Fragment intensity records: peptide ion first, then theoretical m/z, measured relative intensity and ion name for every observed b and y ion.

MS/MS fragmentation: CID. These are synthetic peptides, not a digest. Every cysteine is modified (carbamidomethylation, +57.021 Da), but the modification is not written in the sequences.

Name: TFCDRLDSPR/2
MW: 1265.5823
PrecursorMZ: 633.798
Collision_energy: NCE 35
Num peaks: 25
249.123 1 b(2)
272.172 4 y(2)
294.161 1 y(5)++
340.645 1 b(5)++
359.204 71 y(3)
372.212 28 y(6)++
397.187 1 b(6)++
409.154 1 b(3)
429.725 1 y(7)++
454.700 1 b(7)++
474.231 4 y(4)
498.216 1 b(8)++
509.740 2 y(8)++
524.181 2 b(4)
546.743 1 b(9)++
583.275 2 y(9)++
587.315 5 y(5)
680.282 3 b(5)
743.416 3 y(6)
793.366 2 b(6)
858.443 1 y(7)
908.393 100 b(7)
995.425 7 b(8)
1018.473 1 y(8)
1092.478 2 b(9)

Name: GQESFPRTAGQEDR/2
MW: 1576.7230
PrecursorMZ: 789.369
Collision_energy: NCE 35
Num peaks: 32
290.146 33 y(2)
315.130 3 b(3)
402.162 3 b(4)
419.188 3 y(3)
452.220 1 b(8)++
466.731 1 y(8)++
515.257 21 y(9)++
516.249 3 b(10)++
547.247 3 y(4)
549.230 3 b(5)
580.278 4 b(11)++
588.791 10 y(10)++
604.269 13 y(5)
632.307 79 y(11)++
646.283 1 b(6)
675.306 17 y(6)
696.829 11 y(12)++
702.313 2 b(13)++
776.353 25 y(7)
802.384 10 b(7)
903.432 5 b(8)
932.454 1 y(8)
974.469 16 b(9)
1029.507 2 y(9)
1031.490 6 b(10)
1159.549 21 b(11)
1176.576 1 y(10)
1263.608 1 y(11)
1288.592 66 b(12)
1392.650 1 y(12)
1403.619 100 b(13)
1520.709 1 y(13)

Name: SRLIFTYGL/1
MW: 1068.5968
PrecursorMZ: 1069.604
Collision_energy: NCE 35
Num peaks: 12
352.187 9 y(3)
357.224 14 b(3)
453.234 30 y(4)
470.309 30 b(4)
600.303 40 y(5)
617.377 24 b(5)
713.387 5 y(6)
718.425 31 b(6)
826.471 4 y(7)
881.488 59 b(7)
938.509 100 b(8)
982.572 16 y(8)

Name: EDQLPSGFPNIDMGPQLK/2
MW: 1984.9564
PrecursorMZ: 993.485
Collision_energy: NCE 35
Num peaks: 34
373.135 6 b(3)
388.255 1 y(3)
485.308 3 y(4)
486.219 10 b(4)
508.266 1 y(9)++
542.330 9 y(5)
583.272 2 b(5)
630.326 2 y(11)++
658.837 1 y(12)++
670.304 3 b(6)
673.370 12 y(6)
702.353 4 y(13)++
727.326 3 b(7)
750.879 65 y(14)++
788.397 16 y(7)
807.421 9 y(15)++
871.451 6 y(16)++
874.394 34 b(8)
901.481 10 y(8)
971.447 32 b(9)
1015.524 5 y(9)
1085.490 2 b(10)
1112.577 100 y(10)
1198.574 8 b(11)
1259.645 10 y(11)
1313.601 6 b(12)
1316.667 12 y(12)
1403.699 5 y(13)
1444.641 6 b(13)
1500.752 76 y(14)
1501.663 42 b(14)
1613.836 1 y(15)
1839.858 2 b(17)
1856.921 1 y(17)

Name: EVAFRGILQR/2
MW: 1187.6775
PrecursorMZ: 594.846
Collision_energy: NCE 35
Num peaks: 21
175.119 6 y(1)
229.118 6 b(2)
300.155 2 b(3)
303.178 5 y(2)
371.738 3 y(6)++
387.219 1 b(7)++
416.262 13 y(3)
445.272 5 y(7)++
447.224 2 b(4)
480.791 8 y(8)++
529.346 5 y(4)
530.325 100 y(9)++
586.367 97 y(5)
603.325 6 b(5)
660.346 2 b(6)
742.468 1 y(6)
773.430 8 b(7)
886.515 12 b(8)
889.537 1 y(7)
960.574 1 y(8)
1014.573 28 b(9)

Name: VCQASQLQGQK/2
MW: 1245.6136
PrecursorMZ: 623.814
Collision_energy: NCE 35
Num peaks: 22
260.106 39 b(2)
275.171 1 y(2)
287.171 1 y(5)++
332.193 48 y(3)
351.201 1 y(6)++
388.165 21 b(3)
394.717 1 y(7)++
430.235 1 y(8)++
459.202 30 b(4)
460.251 42 y(4)
546.234 6 b(5)
573.336 31 y(5)
674.293 14 b(6)
701.394 24 y(6)
787.377 24 b(7)
788.426 91 y(7)
859.463 71 y(8)
915.435 35 b(8)
972.457 5 b(9)
987.522 100 y(9)
1100.515 21 b(10)
1147.552 1 y(10)

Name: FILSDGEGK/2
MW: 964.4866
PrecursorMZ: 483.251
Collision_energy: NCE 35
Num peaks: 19
147.113 1 y(1)
195.603 1 y(4)++
204.134 1 y(2)
253.116 1 y(5)++
261.160 38 b(2)
333.177 1 y(3)
353.174 1 y(7)++
374.244 7 b(3)
390.198 3 y(4)
409.716 1 y(8)++
461.276 2 b(4)
505.225 4 y(5)
576.303 1 b(5)
592.257 24 y(6)
633.324 1 b(6)
705.341 100 y(7)
762.367 2 b(7)
818.425 2 y(8)
819.388 1 b(8)

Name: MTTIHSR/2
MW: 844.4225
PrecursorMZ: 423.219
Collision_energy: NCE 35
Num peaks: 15
175.119 13 y(1)
233.095 25 b(2)
256.651 1 y(4)++
262.151 21 y(2)
307.174 54 y(5)++
334.143 8 b(3)
336.163 2 b(6)++
357.698 27 y(6)++
399.210 63 y(3)
447.227 5 b(4)
512.294 39 y(4)
584.286 15 b(5)
613.342 100 y(5)
671.318 8 b(6)
714.389 27 y(6)

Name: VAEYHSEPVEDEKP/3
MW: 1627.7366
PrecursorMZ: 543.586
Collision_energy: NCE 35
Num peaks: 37
171.113 5 b(2)
187.108 1 y(3)++
244.166 2 y(2)
300.155 1 b(3)
300.642 1 b(5)++
309.142 1 y(5)++
344.158 1 b(6)++
373.208 10 y(3)
407.203 34 y(7)++
408.680 11 b(7)++
457.206 18 b(8)++
463.219 1 b(4)
488.235 7 y(4)
506.740 19 b(9)++
515.240 2 y(9)++
571.262 4 b(10)++
583.770 4 y(10)++
600.278 3 b(5)
617.278 25 y(5)
628.775 8 b(11)++
665.302 14 y(11)++
687.310 1 b(6)
693.296 4 b(12)++
716.346 4 y(6)
729.823 100 y(12)++
757.344 18 b(13)++
765.341 31 y(13)++
813.399 12 y(7)
816.352 22 b(7)
913.405 4 b(8)
942.441 1 y(8)
1012.473 4 b(9)
1029.474 1 y(9)
1141.516 1 b(10)
1166.532 1 y(10)
1256.543 1 b(11)
1385.586 3 b(12)

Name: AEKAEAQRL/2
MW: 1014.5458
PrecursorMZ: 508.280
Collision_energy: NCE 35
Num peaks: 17
201.087 5 b(2)
288.203 2 y(2)
308.674 1 y(5)++
329.182 6 b(3)
400.219 27 b(4)
408.240 100 y(7)++
416.262 8 y(3)
442.733 21 b(8)++
472.762 6 y(8)++
487.299 34 y(4)
529.262 11 b(5)
600.299 3 b(6)
616.341 44 y(5)
687.378 79 y(6)
728.357 2 b(7)
815.473 12 y(7)
944.516 1 y(8)

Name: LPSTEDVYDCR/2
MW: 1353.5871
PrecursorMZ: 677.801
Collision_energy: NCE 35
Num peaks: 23
211.144 2 b(2)
298.176 2 b(3)
335.150 23 y(2)
356.658 1 y(5)++
399.224 2 b(4)
450.177 13 y(3)
478.693 1 y(7)++
528.266 5 b(5)
529.216 1 y(8)++
572.732 1 y(9)++
613.240 43 y(4)
621.259 100 y(10)++
643.293 10 b(6)
712.308 21 y(5)
742.362 4 b(7)
827.335 28 y(6)
905.425 2 b(8)
956.378 13 y(7)
1020.452 12 b(9)
1057.426 12 y(8)
1144.458 23 y(9)
1180.483 1 b(10)
1241.510 2 y(10)

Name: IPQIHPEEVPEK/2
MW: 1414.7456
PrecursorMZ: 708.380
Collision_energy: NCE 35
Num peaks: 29
211.144 1 b(2)
276.155 2 y(2)
339.203 15 b(3)
373.208 33 y(3)
408.224 1 b(7)++
414.211 1 y(7)++
452.287 10 b(4)
472.277 25 y(4)
482.740 2 y(8)++
522.280 1 b(9)++
539.282 1 y(9)++
570.806 1 b(10)++
589.346 30 b(5)
601.319 5 y(5)
603.312 16 y(10)++
635.327 2 b(11)++
651.838 100 y(11)++
686.398 2 b(6)
730.362 3 y(6)
815.441 5 b(7)
827.415 60 y(7)
944.484 21 b(8)
964.473 42 y(8)
1043.552 45 b(9)
1077.557 12 y(9)
1140.605 1 b(10)
1205.616 7 y(10)
1269.647 7 b(11)
1302.669 1 y(11)

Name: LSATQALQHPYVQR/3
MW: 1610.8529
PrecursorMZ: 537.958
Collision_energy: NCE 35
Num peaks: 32
152.092 1 y(2)++
175.119 1 y(1)
201.123 7 b(2)
272.160 1 b(3)
283.158 1 y(4)++
303.178 1 y(2)
331.685 4 y(5)++
373.208 4 b(4)
400.214 7 y(6)++
402.246 1 y(3)
464.243 4 y(7)++
475.756 1 b(9)++
501.267 3 b(5)
520.785 20 y(8)++
524.283 1 b(10)++
556.304 22 y(9)++
565.309 1 y(4)
572.304 2 b(6)
605.814 1 b(11)++
620.333 20 y(10)++
655.349 1 b(12)++
662.362 6 y(5)
670.857 35 y(11)++
685.388 3 b(7)
706.376 100 y(12)++
749.892 49 y(13)++
799.421 2 y(6)
813.446 1 b(8)
927.480 1 y(7)
950.505 1 b(9)
1040.564 1 y(8)
1239.659 1 y(10)